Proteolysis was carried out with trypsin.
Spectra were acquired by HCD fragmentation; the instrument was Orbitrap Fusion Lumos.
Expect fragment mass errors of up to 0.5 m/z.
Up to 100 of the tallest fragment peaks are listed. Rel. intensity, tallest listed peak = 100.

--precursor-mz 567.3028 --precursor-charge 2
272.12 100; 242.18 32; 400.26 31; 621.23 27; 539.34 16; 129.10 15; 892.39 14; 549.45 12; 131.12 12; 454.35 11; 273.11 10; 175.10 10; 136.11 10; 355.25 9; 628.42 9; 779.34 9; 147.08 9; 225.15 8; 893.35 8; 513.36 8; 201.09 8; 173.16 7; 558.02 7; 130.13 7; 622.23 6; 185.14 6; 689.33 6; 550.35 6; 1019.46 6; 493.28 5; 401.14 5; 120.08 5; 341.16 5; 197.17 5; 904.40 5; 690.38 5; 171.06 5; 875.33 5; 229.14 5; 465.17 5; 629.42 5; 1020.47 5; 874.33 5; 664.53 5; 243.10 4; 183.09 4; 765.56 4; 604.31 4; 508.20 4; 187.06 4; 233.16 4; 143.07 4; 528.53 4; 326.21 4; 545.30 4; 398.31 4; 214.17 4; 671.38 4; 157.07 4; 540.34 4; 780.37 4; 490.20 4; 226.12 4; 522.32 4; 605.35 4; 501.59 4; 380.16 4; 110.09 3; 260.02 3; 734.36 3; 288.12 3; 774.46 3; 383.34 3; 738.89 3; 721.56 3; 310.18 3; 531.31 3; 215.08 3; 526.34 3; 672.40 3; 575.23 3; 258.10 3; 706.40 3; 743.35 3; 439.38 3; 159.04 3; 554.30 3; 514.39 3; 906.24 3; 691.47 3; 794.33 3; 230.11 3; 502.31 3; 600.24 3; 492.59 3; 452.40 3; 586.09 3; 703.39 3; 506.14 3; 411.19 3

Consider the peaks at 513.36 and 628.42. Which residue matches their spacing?
The peaks are 115.06 apart, matching aspartate (D) with residue mass 115.03.

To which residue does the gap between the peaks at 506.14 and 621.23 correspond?
Measured gap 115.09 versus residue mass 115.03: a match to aspartate (D).

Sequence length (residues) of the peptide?
Number of residues: 9.

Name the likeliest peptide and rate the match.
LQIC[+47.9847]DIKPR (confidence 90%)

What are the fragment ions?
157.07  y1-H2O
175.10  y1
214.17  a2
225.15  b2-NH3
242.18  b2
272.12  y2
355.25  b3
400.26  y3
401.14  y3 M+1
506.14  b4
513.36  y4
514.39  y4 M+1
604.31  b5-NH3
621.23  b5
622.23  b5 M+1
628.42  y5
629.42  y5 M+1
734.36  b6
779.34  y6
780.37  y6 M+1
892.39  y7
893.35  y7 M+1

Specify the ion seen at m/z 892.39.
For m/z 892.39, the assignment is y7: the last 7 residues (ICDIKPR), charge 1+.

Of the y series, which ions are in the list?
y1, y2, y3, y4, y5, y6 and y7.